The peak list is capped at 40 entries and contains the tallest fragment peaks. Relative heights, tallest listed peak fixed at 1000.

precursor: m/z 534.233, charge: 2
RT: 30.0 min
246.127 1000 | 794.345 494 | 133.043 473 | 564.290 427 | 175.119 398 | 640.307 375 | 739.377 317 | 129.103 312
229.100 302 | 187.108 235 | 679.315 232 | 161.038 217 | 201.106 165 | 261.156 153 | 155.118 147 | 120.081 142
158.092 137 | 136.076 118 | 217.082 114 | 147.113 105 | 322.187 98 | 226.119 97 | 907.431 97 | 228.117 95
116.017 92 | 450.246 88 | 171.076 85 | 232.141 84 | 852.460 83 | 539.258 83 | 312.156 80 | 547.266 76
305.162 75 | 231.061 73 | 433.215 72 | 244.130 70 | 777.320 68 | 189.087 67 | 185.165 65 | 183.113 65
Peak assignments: y(1) +R at 175.119 | y(2) +F at 322.187 | y(3) +Q at 450.246 | y(4) +N at 564.290 | y(5) +D at 679.315 | y(6) +D at 794.345 | y(7) +L at 907.431 | y(1)-17 at 158.092 | y(2)-17 at 305.162 | y(3)-17 at 433.215 | y(4)-17 at 547.266 | y(6)-17 at 777.320 | a(1) at 133.043 | a(2) at 246.127 | internal DD at 231.061 | immonium F at 120.081
Call: C[+57.0215]LDDNQFR - 0.99
Bond coverage: 7 of 7
Protein: 26S proteasome non-ATPase regulatory subunit 1 (Rpn2, Q9V3P6)
Protein positions: 141-148
Taxon: Drosophila melanogaster
Measured neutral mass: 1066.451 Da
Stretches of unproven order: none

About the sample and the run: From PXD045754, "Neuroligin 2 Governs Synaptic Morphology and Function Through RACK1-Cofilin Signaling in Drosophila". Taxon: Drosophila melanogaster. Experimental condition: extract: affinity pull-down. Proteolysis: trypsin. Mass spectrometer Q Exactive, fragmentation HCD.